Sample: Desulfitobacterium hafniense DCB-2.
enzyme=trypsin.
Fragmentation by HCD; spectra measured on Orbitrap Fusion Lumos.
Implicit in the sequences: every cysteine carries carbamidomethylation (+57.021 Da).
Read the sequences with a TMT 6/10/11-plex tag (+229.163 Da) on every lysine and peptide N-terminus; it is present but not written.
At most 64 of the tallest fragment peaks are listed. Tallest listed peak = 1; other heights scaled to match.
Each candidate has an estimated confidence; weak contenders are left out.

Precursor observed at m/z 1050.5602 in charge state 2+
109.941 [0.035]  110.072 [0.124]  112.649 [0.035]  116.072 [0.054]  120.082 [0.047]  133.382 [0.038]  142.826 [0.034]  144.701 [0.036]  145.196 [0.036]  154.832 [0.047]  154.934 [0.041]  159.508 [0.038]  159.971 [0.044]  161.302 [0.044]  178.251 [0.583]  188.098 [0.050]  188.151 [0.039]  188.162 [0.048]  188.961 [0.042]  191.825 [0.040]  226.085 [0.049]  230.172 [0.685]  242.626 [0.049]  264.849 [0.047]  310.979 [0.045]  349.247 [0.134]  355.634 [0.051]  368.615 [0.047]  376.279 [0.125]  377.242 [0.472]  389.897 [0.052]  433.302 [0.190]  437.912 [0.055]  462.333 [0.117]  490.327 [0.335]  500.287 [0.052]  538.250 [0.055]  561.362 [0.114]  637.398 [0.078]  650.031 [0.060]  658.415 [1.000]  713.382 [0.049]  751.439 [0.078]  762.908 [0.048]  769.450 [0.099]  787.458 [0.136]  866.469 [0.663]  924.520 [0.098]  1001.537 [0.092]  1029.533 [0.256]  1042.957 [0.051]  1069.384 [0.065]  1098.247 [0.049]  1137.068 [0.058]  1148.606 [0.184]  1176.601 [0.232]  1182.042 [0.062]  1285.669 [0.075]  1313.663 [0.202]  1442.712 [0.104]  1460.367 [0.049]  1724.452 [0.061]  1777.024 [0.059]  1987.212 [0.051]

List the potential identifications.
- FIFNDYFHEPQGK (very high, 99%)

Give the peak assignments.
110.072 -> imm. H, 120.082 -> imm. F, 230.172 -> intact tag, 349.247 -> a1, 376.279 -> y1, 377.242 -> b1, 433.302 -> y2, 462.333 -> a2, 490.327 -> b2, 561.362 -> y3, 637.398 -> b3, 658.415 -> y4, 751.439 -> b4, 769.450 -> y5-H2O, 787.458 -> y5, 866.469 -> b5, 924.520 -> y6, 1001.537 -> a6, 1029.533 -> b6, 1148.606 -> a7, 1176.601 -> b7, 1285.669 -> a8, 1313.663 -> b8, 1442.712 -> b9

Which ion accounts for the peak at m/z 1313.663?
m/z 1313.663 is due to b8, that is, the first 8 residues (FIFNDYFH), charge 1+.

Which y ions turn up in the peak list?
y1, y2, y3, y4, y5 and y6.

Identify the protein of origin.
Cupin 2 conserved barrel domain protein (Dhaf_2888, B8FXJ2), residues 4 to 16.